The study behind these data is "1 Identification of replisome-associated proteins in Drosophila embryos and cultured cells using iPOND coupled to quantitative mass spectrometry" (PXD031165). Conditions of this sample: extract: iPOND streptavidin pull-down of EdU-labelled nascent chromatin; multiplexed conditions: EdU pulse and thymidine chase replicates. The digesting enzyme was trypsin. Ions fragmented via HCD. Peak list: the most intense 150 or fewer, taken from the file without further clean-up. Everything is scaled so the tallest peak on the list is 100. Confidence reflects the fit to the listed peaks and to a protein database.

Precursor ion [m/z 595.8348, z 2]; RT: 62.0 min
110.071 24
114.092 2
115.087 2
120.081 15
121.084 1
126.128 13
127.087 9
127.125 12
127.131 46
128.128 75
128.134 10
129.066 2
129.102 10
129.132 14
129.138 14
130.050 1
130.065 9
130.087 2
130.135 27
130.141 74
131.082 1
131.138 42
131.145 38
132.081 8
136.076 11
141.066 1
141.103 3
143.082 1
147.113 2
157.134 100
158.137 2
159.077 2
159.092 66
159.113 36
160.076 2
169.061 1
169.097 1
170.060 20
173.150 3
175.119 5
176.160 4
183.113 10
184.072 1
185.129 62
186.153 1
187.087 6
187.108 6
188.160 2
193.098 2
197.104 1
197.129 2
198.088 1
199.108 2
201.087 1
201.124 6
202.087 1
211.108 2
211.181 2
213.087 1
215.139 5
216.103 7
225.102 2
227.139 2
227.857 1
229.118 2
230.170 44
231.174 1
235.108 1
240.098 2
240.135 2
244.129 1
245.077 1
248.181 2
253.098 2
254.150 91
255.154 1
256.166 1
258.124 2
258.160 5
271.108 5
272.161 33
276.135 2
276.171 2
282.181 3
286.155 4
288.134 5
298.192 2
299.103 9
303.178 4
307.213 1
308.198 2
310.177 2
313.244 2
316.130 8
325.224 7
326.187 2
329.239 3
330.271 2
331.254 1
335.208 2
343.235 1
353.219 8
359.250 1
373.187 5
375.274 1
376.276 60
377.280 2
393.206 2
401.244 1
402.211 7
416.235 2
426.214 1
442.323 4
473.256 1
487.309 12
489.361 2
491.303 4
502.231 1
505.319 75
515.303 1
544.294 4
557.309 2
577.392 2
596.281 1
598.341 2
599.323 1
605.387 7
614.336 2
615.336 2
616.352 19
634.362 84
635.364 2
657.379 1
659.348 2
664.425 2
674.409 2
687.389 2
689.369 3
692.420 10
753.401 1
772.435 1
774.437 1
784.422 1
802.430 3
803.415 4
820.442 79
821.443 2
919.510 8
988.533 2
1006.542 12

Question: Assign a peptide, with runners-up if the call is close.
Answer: AISVWEEK[+229.1629] (prob. 99%)

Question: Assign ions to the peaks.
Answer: 126.13 tag reporter, 127.13 tag reporter, 127.13 tag reporter, 128.13 tag reporter, 128.13 tag reporter, 129.13 tag reporter, 129.14 tag reporter, 130.14 tag reporter, 130.14 tag reporter, 131.14 tag reporter, 131.15 tag reporter, 157.13 a2+, 158.14 a2+ isotope, 159.09 imm. W, 159.11 int(SV-CO), 169.10 int(SV-H2O), 183.11 int(IS-H2O), 185.13 b2+, 187.11 int(SV), 201.12 int(IS), 230.17 whole tag, 231.17 whole tag isotope, 254.15 b3-H2O+, 255.15 b3-H2O+ isotope, 258.16 int(VW-CO), 272.16 b3+, 286.16 int(VW), 288.13 int(WE-CO), 316.13 int(WE), 353.22 b4-H2O+, 359.25 y1-NH3+, 373.19 int(SVW), 376.28 y1+, 377.28 y1+ isotope, 402.21 y4-NH3++, 487.31 y2-H2O+, 502.23 int(SVWE), 505.32 y2+, 557.31 b5+, 616.35 y3-H2O+, 634.36 y3+, 635.36 y3+ isotope, 802.43 y4-H2O+, 803.42 y4-NH3+, 820.44 y4+, 821.44 y4+ isotope, 919.51 y5+, 988.53 y6-H2O+, 1006.54 y6+

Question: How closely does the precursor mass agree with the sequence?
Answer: Error +0.4 ppm vs. calculated m/z 595.8346.